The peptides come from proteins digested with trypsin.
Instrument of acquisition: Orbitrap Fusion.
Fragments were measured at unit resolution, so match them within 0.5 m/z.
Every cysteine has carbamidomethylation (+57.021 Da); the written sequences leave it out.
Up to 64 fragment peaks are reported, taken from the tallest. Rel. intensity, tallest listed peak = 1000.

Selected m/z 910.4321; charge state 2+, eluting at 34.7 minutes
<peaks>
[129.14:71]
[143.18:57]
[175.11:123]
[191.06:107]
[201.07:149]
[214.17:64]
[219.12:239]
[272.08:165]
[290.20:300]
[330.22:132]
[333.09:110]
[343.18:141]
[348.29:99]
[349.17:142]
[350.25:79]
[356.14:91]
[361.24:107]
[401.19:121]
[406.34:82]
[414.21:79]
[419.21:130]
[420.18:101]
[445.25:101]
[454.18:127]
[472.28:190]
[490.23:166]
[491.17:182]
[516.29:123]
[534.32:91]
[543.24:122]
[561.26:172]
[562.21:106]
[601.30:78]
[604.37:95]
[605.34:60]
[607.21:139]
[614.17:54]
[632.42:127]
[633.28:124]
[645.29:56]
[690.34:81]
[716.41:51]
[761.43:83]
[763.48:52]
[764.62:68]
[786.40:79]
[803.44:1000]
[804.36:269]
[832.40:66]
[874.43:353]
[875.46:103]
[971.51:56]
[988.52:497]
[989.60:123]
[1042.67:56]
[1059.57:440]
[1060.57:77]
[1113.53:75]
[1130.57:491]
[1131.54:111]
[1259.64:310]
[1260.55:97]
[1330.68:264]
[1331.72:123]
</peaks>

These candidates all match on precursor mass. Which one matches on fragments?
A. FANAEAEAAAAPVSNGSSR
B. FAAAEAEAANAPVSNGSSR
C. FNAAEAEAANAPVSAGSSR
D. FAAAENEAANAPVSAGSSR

Candidate B. In terms of matched b and y ions, the counts are 11 for A, 19 for B, 9 for C and 13 for D.

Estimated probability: 99%
Assignments: 175.11 [y1+], 349.17 [y3+], 406.34 [y4+], 607.21 [y6+], 803.44 [y8+], 874.43 [y9+], 988.52 [y10+], 1059.57 [y11+], 1130.57 [y12+], 1259.64 [y13+], 1330.68 [y14+], 219.12 [b2+], 290.20 [b3+], 361.24 [b4+], 490.23 [b5+], 561.26 [b6+], 690.34 [b7+], 761.43 [b8+], 832.40 [b9+], 786.40 [y8-NH3+], 971.51 [y10-NH3+], 1113.53 [y12-NH3+], 201.07 [b2-H2O+], 272.08 [b3-H2O+], 343.18 [b4-H2O+], 472.28 [b5-H2O+], 543.24 [b6-H2O+], 191.06 [a2+], 804.36 [y8+ M+1], 875.46 [y9+ M+1], 989.60 [y10+ M+1], 1060.57 [y11+ M+1], 1131.54 [y12+ M+1], 1260.55 [y13+ M+1], 1331.72 [y14+ M+1]